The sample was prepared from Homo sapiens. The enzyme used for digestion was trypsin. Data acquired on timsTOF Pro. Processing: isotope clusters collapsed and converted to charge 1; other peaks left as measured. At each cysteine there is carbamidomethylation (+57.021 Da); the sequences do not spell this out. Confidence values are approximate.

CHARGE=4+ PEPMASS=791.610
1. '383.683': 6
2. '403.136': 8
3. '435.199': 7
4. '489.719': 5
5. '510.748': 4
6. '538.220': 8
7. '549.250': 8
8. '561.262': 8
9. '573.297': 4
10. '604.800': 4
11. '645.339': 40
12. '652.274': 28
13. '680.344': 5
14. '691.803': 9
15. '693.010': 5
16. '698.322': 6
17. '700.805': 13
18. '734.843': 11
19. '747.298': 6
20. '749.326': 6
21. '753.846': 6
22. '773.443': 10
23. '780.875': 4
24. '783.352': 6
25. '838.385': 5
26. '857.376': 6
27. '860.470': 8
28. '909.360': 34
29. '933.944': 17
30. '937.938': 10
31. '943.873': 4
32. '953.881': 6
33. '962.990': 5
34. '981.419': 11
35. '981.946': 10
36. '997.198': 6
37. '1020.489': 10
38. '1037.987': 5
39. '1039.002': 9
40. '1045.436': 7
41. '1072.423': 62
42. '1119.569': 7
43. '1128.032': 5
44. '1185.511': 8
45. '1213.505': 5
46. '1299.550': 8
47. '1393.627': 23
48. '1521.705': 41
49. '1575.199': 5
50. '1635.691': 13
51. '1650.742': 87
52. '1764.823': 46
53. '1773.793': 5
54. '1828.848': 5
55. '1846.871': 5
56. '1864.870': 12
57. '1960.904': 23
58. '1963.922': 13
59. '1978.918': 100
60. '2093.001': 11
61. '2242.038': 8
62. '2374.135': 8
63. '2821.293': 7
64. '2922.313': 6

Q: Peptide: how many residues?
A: 25 residues long.

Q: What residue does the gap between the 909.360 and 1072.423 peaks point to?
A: The difference is 163.063, which corresponds to tyrosine (Y), residue mass 163.063.

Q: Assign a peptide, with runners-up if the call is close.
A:
#1 KAYCEPCYINTLEQCNVCSKPIMER 0.99

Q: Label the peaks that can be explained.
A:
m/z 435.199: y3
m/z 645.339: y5
m/z 773.443: y6
m/z 860.470: y7
m/z 1020.489: y8
m/z 510.748: y8^2
m/z 1119.569: y9
m/z 1393.627: y11
m/z 1521.705: y12
m/z 1650.742: y13
m/z 1864.870: y15
m/z 1978.918: y16
m/z 1128.032: y18^2
m/z 652.274: b5
m/z 749.326: b6
m/z 909.360: b7
m/z 1072.423: b8
m/z 1185.511: b9
m/z 1299.550: b10
m/z 700.805: b11^2
m/z 1846.871: y15-18
m/z 1960.904: y16-18
m/z 1037.987: y17-17^2
m/z 691.803: b11-18^2
m/z 403.136: int. QCN

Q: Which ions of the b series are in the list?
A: b5, b6, b7, b8, b9, b10 and b11.

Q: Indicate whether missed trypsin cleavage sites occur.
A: 1 missed: after K1.